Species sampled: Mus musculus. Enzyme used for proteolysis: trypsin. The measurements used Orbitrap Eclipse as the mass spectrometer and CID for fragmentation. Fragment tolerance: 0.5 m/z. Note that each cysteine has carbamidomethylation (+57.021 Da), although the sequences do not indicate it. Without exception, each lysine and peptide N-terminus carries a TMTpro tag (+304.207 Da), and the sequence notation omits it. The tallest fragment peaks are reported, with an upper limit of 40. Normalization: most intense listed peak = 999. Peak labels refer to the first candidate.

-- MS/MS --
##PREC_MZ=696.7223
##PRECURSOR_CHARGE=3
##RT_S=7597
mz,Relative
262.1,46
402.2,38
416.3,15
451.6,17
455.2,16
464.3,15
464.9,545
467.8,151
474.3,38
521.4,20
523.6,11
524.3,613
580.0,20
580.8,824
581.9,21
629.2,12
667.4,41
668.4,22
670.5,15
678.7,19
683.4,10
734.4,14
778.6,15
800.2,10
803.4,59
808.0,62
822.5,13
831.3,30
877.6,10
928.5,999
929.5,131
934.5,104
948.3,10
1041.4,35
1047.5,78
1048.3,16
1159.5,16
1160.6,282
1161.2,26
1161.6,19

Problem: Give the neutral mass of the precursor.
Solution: A neutral mass of 2087.145 Da follows from (m/z − 1.00728) × 3.

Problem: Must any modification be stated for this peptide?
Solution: No, nothing to report.

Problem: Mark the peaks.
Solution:
y2+	262.1
y4+	474.3
y7+	831.3
y8+	928.5
y8++	464.9
y9+	1041.4
y9++	521.4
b5+	803.4
b5++	402.2
b6+	934.5
b6++	467.8
b7+	1047.5
b7++	524.3
b8+	1160.6
b8++	580.8
b12++	808.0
y8+ iso1	929.5

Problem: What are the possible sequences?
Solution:
1. QLEAGMLIPPFIPDSR [0.99]

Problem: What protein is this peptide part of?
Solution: Rhodopsin kinase GRK1 (Grk1, Q9WVL4), residues 462 to 477.